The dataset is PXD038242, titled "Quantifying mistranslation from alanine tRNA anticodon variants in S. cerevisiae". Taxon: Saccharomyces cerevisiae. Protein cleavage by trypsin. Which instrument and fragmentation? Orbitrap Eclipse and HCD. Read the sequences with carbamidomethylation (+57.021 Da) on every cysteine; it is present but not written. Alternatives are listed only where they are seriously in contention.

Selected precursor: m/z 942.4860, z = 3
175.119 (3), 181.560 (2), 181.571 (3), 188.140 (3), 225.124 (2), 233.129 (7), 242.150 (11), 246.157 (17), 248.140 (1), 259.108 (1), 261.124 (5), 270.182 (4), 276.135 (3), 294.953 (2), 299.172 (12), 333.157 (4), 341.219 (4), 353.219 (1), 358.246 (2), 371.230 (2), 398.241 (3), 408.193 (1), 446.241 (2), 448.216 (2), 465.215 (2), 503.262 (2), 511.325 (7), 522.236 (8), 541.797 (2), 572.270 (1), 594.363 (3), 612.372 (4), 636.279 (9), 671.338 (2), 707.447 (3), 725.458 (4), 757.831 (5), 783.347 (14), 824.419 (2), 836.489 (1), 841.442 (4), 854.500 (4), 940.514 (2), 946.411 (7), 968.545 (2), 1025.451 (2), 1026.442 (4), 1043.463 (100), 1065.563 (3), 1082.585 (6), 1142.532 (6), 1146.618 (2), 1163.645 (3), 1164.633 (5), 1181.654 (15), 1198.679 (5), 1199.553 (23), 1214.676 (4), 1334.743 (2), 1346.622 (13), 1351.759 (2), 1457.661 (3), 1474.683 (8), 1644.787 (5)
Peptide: LQVK[+42.0106]TLENNVK[+42.0106]QFGVPYFGMSDAR - 90%
Molecular formula: C127H197N33O38S; Monoisotopic mass: 2824.4218 Da; Precursor mass error: +5.1 ppm; Explained intensity: 90%; Bonds covered: 20 of 23; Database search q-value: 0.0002; Protein: 3-isopropylmalate dehydratase (LEU1, P07264); Protein positions: 94-117; Taxon: Saccharomyces cerevisiae; Precursor neutral mass: 2824.436 Da
Labelled peaks:
ion	m/z
y(1)	175.119
b(2)-NH3	225.124
int(PY-CO)	233.129
b(2)	242.150
y(2)	246.157
int(QF-CO)	248.140
int(PY)	261.124
int(VK[+42.0106])	270.182
int(QF)	276.135
int(K[+42.0106]Q)	299.172
int(QFG)	333.157
b(3)	341.219
int(VK[+42.0106]T-H2O)	353.219
int(VK[+42.0106]T)	371.230
int(QVK[+42.0106])	398.241
int(PYF)	408.193
int(K[+42.0106]QF)	446.241
y(4)	448.216
int(PYFG)	465.215
int(K[+42.0106]QFG)	503.262
b(4)	511.325
y(9)++	522.236
b(9)++	541.797
b(5)-H2O	594.363
b(5)	612.372
y(6)	636.279
b(6)-H2O	707.447
b(6)	725.458
y(7)	783.347
b(7)-H2O	836.489
b(7)	854.500
b(16)++	940.514
y(8)	946.411
b(8)	968.545
y(9)-H2O	1025.451
y(9)-NH3	1026.442
y(9)	1043.463
b(9)-NH3	1065.563
b(9)	1082.585
y(10)	1142.532
b(10)-H2O	1163.645
b(10)-NH3	1164.633
b(10)	1181.654
y(11)	1199.553
b(11)-NH3	1334.743
y(12)	1346.622
b(11)	1351.759
y(13)-NH3	1457.661
y(13)	1474.683
y(14)	1644.787